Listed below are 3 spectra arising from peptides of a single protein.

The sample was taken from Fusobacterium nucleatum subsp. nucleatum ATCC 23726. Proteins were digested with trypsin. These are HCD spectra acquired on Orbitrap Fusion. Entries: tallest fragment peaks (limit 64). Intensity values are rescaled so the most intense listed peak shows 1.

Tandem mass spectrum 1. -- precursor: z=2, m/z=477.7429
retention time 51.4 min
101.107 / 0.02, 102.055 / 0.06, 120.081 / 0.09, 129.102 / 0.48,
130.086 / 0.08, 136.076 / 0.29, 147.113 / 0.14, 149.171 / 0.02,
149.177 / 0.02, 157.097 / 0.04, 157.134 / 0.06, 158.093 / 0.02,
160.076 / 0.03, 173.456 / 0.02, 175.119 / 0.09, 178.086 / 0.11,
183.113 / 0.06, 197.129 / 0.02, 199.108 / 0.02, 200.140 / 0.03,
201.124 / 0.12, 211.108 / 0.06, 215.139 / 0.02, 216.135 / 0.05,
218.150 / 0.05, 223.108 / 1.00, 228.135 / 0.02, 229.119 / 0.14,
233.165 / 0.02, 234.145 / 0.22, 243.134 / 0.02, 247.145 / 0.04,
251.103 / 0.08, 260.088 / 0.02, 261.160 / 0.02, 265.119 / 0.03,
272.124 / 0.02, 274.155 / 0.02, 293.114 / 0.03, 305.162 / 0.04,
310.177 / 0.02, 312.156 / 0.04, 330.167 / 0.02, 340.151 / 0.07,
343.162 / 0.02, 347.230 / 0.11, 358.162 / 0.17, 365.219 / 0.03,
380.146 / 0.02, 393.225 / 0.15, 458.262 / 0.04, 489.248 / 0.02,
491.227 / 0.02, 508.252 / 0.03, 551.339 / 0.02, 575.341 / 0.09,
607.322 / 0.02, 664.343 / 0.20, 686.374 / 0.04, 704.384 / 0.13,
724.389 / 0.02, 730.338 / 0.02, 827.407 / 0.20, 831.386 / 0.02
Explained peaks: {"y1": 147.113, "y2": 234.145, "y3": 347.230, "y5": 575.341, "y6": 704.384, "b2": 251.103, "b3": 380.146, "y1-H2O": 129.102, "y1-NH3": 130.086, "y2-H2O": 216.135, "y4-H2O": 458.262, "y6-H2O": 686.374, "a2": 223.108, "int(IS-H2O)": 183.113, "int(IS)": 201.124, "int(EV-H2O)": 211.108, "int(EI-CO)": 215.139, "int(EV)": 229.119, "int(EI)": 243.134, "int(YE-CO)": 265.119, "int(YE)": 293.114, "int(EIS-H2O)": 312.156, "int(EIS)": 330.167, "int(EVE-H2O)": 340.151, "int(EVE)": 358.162, "imm K": 101.107, "imm E": 102.055, "imm Y": 136.076}
Candidate: SYEVEISK
Reliability: confident, 98%
Probably mixed in: KYGVDAFR, 2+, precursor 478.25. Ions: y1 175.119, y3 393.225, y4 508.252, y5 607.322, y6 664.343, y7 827.407

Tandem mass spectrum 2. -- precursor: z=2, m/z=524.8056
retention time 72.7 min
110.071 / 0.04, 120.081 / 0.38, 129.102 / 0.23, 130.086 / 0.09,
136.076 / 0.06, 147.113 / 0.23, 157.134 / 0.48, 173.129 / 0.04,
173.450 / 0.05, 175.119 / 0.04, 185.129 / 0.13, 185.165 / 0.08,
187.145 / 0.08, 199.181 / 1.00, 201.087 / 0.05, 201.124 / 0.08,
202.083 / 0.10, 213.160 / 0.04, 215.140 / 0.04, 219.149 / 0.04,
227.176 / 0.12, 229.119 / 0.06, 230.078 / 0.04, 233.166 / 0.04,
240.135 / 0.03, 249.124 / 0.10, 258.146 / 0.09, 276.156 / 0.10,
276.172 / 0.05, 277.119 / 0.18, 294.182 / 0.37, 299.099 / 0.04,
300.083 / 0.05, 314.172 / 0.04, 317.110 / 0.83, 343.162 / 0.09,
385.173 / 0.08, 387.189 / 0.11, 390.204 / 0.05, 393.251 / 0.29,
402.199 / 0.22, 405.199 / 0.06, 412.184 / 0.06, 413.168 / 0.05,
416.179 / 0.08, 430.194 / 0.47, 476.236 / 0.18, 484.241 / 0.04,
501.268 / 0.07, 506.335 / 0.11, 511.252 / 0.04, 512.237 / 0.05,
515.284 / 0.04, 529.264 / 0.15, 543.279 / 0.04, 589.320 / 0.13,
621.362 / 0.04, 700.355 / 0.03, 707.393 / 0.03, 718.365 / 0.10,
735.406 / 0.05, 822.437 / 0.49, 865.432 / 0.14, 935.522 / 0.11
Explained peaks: {"y1": 147.113, "y2": 294.182, "y3": 393.251, "y4": 506.335, "y5": 621.362, "y6": 735.406, "y7": 822.437, "y8": 935.522, "b2": 227.176, "b5": 543.279, "y1-H2O": 129.102, "y1-NH3": 130.086, "y2-H2O": 276.172, "a2": 199.181, "a5": 515.284, "int(SND-H2O)": 299.099, "int(SND)": 317.110, "int(NDI)": 343.162, "int(ISND)": 430.194, "imm F": 120.081}
Candidate: IISNDIVFK
Reliability: confident, 99%

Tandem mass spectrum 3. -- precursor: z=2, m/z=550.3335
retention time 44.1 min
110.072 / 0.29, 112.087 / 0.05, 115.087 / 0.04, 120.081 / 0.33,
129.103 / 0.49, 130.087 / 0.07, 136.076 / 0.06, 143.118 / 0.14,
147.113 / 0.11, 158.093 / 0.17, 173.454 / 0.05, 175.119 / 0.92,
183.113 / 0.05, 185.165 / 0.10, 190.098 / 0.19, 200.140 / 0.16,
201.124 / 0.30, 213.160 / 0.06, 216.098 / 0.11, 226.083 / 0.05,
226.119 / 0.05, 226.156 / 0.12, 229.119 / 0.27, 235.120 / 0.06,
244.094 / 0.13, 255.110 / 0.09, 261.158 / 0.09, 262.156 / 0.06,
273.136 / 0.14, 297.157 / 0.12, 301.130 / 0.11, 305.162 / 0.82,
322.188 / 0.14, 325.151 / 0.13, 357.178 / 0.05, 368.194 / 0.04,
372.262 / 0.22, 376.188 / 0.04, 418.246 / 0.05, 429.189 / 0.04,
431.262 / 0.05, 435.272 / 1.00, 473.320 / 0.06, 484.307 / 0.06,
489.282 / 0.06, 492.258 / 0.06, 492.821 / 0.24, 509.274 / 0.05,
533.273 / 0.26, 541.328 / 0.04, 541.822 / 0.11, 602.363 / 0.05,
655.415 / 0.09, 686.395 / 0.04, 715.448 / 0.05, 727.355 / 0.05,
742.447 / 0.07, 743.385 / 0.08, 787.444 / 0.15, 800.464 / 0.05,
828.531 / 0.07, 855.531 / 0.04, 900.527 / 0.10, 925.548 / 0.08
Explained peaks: {"y1": 175.119, "y4": 473.320, "y5": 602.363, "y6": 715.448, "y7": 828.531, "y8²⁺": 492.821, "b8": 925.548, "y1-NH3": 158.093, "y8-NH3²⁺": 484.307, "b2-NH3": 255.110, "b3-NH3": 368.194, "precursor-H2O²⁺": 541.328, "precursor-NH3²⁺": 541.822, "imm R-NH3": 112.087}
Candidate: DRLIEGLKR
Reliability: confident, 99%

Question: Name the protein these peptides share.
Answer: Transcriptional regulator, Fis family (HMPREF0397_0406, D5RB21).

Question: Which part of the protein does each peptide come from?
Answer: IISNDIVFK (111-119), SYEVEISK (159-166), DRLIEGLKR (226-234).

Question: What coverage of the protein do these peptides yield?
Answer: 10% of the sequence (26 out of 265 residues).